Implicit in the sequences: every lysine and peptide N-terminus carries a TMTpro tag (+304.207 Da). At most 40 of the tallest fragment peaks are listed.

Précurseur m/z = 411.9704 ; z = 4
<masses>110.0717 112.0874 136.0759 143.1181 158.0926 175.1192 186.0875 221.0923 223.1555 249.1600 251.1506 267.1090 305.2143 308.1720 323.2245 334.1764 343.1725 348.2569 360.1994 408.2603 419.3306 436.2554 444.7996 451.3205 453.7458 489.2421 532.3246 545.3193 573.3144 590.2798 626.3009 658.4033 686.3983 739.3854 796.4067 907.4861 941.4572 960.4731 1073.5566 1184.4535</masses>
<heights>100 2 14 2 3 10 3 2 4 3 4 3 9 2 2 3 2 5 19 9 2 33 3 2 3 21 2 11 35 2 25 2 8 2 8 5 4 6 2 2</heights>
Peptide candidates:
#1 MHLYGLHEGQR: confident, 99%
Mods: only the fixed ones | Chemical formula: C66[13C]7H114N20[15N]2O19S | Mass error: -0.1 ppm | Explained intensity: 90% | Bonds covered: 9 of 10 | From protein: Tenascin-X (TNXB, P22105) | Neutral mass: 1643.852 Da
Identified fragments: {"y(1)": 175.1192, "y(3)": 360.1994, "y(4)": 489.2421, "y(5)": 626.3009, "y(6)": 739.3854, "y(7)": 796.4067, "b(1)": 436.2554, "b(2)": 573.3144, "b(3)": 686.3983, "b(5)++": 453.7458, "y(1)-NH3": 158.0926, "y(3)-NH3": 343.1725, "y(8)-H2O": 941.4572, "a(1)": 408.2603, "a(2)": 545.3193, "a(3)": 658.4033, "int(GQ)": 186.0875, "int(YG)": 221.0923, "int(HL-CO)": 223.1555, "int(HL)": 251.1506, "int(HE)": 267.1090, "int(GLH)": 308.1720, "int(LYG)": 334.1764, "imm. H": 110.0717, "imm. R-NH3": 112.0874, "imm. Y": 136.0759, "whole tag": 305.2143}

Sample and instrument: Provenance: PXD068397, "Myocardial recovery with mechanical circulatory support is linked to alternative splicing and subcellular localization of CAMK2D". The sample was sourced from Homo sapiens. Proteins were cut into peptides with trypsin. Acquisition was done on Q Exactive HF-X. Fragments with a clear isotope pattern were recalculated as singly charged ions.